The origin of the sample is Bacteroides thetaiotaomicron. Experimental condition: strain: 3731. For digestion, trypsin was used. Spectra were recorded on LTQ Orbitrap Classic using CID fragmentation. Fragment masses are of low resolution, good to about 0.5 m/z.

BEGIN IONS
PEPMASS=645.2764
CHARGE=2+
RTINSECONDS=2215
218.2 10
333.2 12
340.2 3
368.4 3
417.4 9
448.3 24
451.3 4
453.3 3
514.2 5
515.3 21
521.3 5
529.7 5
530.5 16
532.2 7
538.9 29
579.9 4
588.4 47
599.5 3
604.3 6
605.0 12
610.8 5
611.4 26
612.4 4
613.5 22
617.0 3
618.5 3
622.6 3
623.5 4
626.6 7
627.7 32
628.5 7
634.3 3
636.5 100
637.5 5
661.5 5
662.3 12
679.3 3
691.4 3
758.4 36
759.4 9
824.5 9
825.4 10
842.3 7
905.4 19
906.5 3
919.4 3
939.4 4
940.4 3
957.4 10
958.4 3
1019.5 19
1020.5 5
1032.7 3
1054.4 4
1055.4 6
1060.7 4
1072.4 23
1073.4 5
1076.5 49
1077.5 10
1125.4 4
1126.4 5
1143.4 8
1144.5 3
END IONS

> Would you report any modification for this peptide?
Yes - oxidation on M6.

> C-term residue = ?
That is lysine (K).

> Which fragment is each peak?
636.5 (parent-H2O(2+)), 1076.5 (y9), 588.4 (y10(2+)), 758.4 (y6), 538.9 (y9(2+)), 611.4 (y5), 448.3 (y4), 1072.4 (b10), 515.3 (b6-NH3), 1019.5 (y8), 905.4 (y7), 333.2 (y3), 662.3 (b7-NH3), 218.2 (y2), 1077.5 (y9 M+1), 957.4 (b9), 825.4 (b8-NH3), 759.4 (y6 M+1), 824.5 (b8-H2O), 1143.4 (b11), 842.3 (b8), 532.2 (b6), 1055.4 (b10-NH3), 1073.4 (b10 M+1), 661.5 (b7-H2O), 514.2 (b6-H2O), 1020.5 (y8 M+1), 1126.4 (b11-NH3), 612.4 (y5 M+1), 1054.4 (b10-H2O), 1125.4 (b11-H2O), 939.4 (b9-H2O), 453.3 (y7(2+)), 1144.5 (b11 M+1), 679.3 (b7), 958.4 (b9 M+1), 906.5 (y7 M+1)

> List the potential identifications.
GGVGNM(ox)FYDDAK - 99%

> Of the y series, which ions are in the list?
y2, y3, y4, y5, y6, y7, y8, y9 and y10.

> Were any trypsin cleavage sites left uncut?
None were missed.